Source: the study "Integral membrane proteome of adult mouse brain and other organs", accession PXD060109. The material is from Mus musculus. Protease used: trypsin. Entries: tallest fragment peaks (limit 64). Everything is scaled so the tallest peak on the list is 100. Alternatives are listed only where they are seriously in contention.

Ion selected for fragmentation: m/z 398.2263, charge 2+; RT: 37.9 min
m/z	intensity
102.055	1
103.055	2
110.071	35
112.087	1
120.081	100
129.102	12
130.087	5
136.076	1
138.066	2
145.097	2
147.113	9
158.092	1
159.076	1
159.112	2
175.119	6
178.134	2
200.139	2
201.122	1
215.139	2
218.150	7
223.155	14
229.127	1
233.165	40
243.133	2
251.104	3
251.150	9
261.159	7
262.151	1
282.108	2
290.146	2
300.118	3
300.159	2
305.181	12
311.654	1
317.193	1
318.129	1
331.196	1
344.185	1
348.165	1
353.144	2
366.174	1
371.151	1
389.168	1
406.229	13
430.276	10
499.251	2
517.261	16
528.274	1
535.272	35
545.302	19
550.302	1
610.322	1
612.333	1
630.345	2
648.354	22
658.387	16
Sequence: HLDLAAR 99%
Mass error: -2.3 ppm; Bonds covered: 6 of 6; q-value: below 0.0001; Precursor neutral mass: 794.438 Da; Order taken from the database: none
Peaks accounted for: 175.119 [y1 +R] | 317.193 [y3 +AA] | 430.276 [y4 +L] | 545.302 [y5 +D] | 658.387 [y6 +L] | 251.150 [b2 +HL] | 366.174 [b3 +D] | 550.302 [b5 +LA] | 158.092 [y1-NH3] | 229.127 [y2-NH3] | 528.274 [y5-NH3] | 348.165 [b3-H2O] | 223.155 [a2] | 110.071 [immonium H] | 112.087 [immonium R-NH3]